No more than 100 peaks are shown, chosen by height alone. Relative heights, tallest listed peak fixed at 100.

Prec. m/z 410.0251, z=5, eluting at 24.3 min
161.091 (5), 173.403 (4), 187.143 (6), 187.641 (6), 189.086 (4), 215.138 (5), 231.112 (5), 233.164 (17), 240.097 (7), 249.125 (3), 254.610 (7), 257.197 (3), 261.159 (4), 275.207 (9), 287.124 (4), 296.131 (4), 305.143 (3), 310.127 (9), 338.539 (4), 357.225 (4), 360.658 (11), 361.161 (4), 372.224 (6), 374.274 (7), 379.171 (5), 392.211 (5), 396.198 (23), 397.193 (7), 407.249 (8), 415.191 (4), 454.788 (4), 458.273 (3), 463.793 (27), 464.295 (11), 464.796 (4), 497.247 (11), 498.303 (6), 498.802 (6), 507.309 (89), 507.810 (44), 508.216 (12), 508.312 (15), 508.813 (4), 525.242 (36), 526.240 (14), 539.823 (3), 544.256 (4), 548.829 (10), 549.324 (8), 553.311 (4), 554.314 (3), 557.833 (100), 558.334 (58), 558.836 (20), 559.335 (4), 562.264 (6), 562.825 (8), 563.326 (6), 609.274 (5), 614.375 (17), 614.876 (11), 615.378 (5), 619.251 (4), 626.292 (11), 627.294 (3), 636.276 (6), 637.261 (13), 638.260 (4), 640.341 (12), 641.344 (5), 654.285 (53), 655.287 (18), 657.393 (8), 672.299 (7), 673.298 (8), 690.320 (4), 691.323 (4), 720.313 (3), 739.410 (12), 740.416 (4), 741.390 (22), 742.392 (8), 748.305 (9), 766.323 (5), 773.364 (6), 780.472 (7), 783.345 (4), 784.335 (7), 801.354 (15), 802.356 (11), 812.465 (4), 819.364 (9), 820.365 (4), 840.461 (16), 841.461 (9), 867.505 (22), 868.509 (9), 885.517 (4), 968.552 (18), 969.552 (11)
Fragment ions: 557.833 (y10(2+)) | 507.309 (y9(2+)) | 558.334 (y10(2+) 13C) | 654.285 (b5-H2O) | 507.810 (y9(2+) 13C) | 525.242 (b4-H2O) | 463.793 (y8(2+)) | 396.198 (b3-H2O) | 558.836 (y10(2+) 13C2) | 655.287 (b5-H2O 13C) | 614.375 (y11(2+)) | 233.164 (internal FL-CO) | 801.354 (b6-H2O) | 508.312 (y9(2+) 13C2) | 464.295 (y8(2+) 13C) | 802.356 (b6-H2O 13C) | 614.876 (y11(2+) 13C) | 548.829 (y10-H2O(2+)) | 275.207 (y2) | 819.364 (b6) | 407.249 (y7(2+)) | 657.393 (y6) | 672.299 (b5) | 240.097 (b2-H2O) | 374.274 (y3) | 498.303 (y9-H2O(2+)) | 187.641 (y3(2+)) | 187.143 (internal LT-CO) | 498.802 (y9-H2O(2+) 13C) | 372.224 (y10(3+)) | 562.264 (internal REEF) | 615.378 (y11(2+) 13C2) | 215.138 (internal LT) | 161.091 (internal TS-CO) | 261.159 (internal FL) | 454.788 (y8-H2O(2+)) | 338.539 (y9(3+)) | 189.086 (internal TS) | 415.191 (internal REE) | 464.796 (y8(2+) 13C2) | 559.335 (y10(2+) 13C3) | 820.365 (b6 13C) | 357.225 (internal SIR) | 508.813 (y9(2+) 13C3) | 458.273 (internal TSIR) | 257.197 (y2-H2O)
Call: EQREEFLTSIRPGEVKK - 99%
Elemental formula: C89H148N26O29 | Calculated monoisotopic mass: 2045.0906 Da | Intensity explained: 64% | Source protein: 30S ribosomal protein S1 (rpsA, A0A0D8FSJ1) | Species: Ferrimicrobium acidiphilum | Neutral mass: 2045.089 Da | Residues whose order the peaks leave open: E1-E5, P12-E14

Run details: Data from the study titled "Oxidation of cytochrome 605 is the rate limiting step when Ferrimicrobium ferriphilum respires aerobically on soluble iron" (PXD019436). The sample was sourced from Ferrimicrobium acidiphilum DSM 19497. Digest: trypsin. Fragmentation was carried out by HCD, with Orbitrap Fusion as the instrument.